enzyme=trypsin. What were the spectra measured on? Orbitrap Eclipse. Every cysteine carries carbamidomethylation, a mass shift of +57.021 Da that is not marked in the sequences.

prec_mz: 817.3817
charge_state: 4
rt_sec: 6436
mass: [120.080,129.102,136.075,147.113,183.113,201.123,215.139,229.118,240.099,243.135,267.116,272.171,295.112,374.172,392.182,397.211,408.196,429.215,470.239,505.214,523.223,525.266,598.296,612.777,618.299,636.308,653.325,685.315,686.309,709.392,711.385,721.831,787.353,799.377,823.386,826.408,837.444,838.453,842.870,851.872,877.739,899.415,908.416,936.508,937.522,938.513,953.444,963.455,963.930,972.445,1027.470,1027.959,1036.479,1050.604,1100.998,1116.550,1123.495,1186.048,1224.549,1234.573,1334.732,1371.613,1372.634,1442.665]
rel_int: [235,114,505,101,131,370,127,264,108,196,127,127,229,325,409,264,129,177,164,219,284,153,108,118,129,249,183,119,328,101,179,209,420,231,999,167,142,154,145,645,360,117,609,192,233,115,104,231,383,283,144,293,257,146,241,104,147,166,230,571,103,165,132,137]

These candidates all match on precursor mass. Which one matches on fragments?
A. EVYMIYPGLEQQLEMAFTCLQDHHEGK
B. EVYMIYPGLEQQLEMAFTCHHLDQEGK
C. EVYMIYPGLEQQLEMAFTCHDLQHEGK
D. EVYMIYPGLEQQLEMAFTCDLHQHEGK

C (EVYMIYPGLEQQLEMAFTCHDLQHEGK).

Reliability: almost certain
Explained peaks:
147.11 → y(1)
470.24 → y(4)
598.30 → y(5)
711.39 → y(6)
826.41 → y(7)
963.46 → y(8)
1123.50 → y(9)
1224.55 → y(10)
612.78 → y(10)++
1371.61 → y(11)
686.31 → y(11)++
1442.67 → y(12)
721.83 → y(12)++
787.35 → y(13)++
851.87 → y(14)++
908.42 → y(15)++
972.45 → y(16)++
1036.48 → y(17)++
1101.00 → y(18)++
1186.05 → y(20)++
1234.57 → y(21)++
823.39 → y(21)+++
877.74 → y(22)+++
1372.63 → y(23)++
229.12 → b(2)
392.18 → b(3)
523.22 → b(4)
636.31 → b(5)
799.38 → b(6)
953.44 → b(8)
129.10 → y(1)-H2O
842.87 → y(14)-H2O++
899.42 → y(15)-H2O++
963.93 → y(16)-NH3++
1027.47 → y(17)-H2O++
1027.96 → y(17)-NH3++
374.17 → b(3)-H2O
505.21 → b(4)-H2O
618.30 → b(5)-H2O
201.12 → a(2)
215.14 → internal-LE-CO
243.14 → internal-LE
267.12 → internal-YM-CO
295.11 → internal-YM
397.21 → internal-PGLE
408.20 → internal-YMI
525.27 → internal-PGLEQ
653.33 → internal-PGLEQQ
120.08 → imm. F
136.08 → imm. Y